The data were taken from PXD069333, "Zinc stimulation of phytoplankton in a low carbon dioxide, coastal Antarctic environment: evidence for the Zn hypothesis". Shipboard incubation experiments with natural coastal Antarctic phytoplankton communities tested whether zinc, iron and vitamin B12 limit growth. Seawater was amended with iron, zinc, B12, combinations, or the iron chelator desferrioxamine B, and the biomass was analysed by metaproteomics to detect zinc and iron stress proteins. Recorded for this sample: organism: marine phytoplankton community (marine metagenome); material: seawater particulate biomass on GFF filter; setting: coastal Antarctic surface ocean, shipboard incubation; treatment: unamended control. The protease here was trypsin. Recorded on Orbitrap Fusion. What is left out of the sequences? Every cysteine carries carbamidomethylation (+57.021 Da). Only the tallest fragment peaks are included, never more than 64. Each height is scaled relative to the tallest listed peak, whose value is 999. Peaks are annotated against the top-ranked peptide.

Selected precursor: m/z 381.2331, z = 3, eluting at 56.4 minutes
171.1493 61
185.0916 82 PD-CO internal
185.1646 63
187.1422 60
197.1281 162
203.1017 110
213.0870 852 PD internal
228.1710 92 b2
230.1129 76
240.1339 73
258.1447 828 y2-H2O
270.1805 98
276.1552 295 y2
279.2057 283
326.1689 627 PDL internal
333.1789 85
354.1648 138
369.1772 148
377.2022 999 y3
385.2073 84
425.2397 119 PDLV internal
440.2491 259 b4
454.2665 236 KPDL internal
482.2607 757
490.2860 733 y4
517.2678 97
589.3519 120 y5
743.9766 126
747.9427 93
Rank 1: VKPDLVITEK (very strong, 99%)
PTMs: none; Chemical formula: C52H92N12O16; Theoretical neutral mass: 1140.6754 Da; Matched intensity: 68%; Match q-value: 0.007